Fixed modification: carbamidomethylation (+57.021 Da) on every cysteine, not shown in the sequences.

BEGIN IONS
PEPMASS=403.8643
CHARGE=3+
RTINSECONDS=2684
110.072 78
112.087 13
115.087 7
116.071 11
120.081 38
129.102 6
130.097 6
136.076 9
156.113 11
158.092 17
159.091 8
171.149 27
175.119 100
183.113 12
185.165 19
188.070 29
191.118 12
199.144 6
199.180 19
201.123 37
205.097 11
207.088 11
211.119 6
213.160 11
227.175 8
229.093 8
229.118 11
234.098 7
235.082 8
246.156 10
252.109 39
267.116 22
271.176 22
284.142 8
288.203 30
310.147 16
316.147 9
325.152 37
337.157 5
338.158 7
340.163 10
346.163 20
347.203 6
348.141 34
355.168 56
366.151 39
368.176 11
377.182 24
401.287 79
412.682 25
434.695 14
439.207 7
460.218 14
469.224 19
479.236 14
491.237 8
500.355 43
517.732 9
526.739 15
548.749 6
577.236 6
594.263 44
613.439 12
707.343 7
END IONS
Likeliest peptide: VIEDNEYTAR (prob. 0.95)
Modified residues: none
Elemental formula: C51H80N14O20
Precursor error: +3.1 ppm
Matched intensity: 18%
Backbone bonds with an ion: 6 of 9
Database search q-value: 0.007
Taxon: Mus musculus
Neutral mass: 1208.571 Da
Stretches of unproven order: V1-I2, N5-Y7
Peaks accounted for: 175.119 = y1 +R; 246.156 = y2 +A; 347.203 = y3 +T; 377.182 = y6++ +NEY; 434.695 = y7++ +D; 213.160 = b2 +VI; 158.092 = y1-NH3; 368.176 = y6-H2O++; 185.165 = a2; 112.087 = immonium R-NH3; 136.076 = immonium Y
Likely co-fragmented peptide: HNNLDLVIIR, 3+, precursor 402.90. Ions: 252.109 = b2; 288.203 = y2; 366.151 = b3; 401.287 = y3; 479.236 = b4; 500.355 = y4; 594.263 = b5; 613.439 = y5; 707.343 = b6

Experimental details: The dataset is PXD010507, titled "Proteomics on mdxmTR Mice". The sample comes from Mus musculus. Sample details: strain: mdxmTR; material: skeletal muscle. The digestion used trypsin. The peptides were measured on Q Exactive.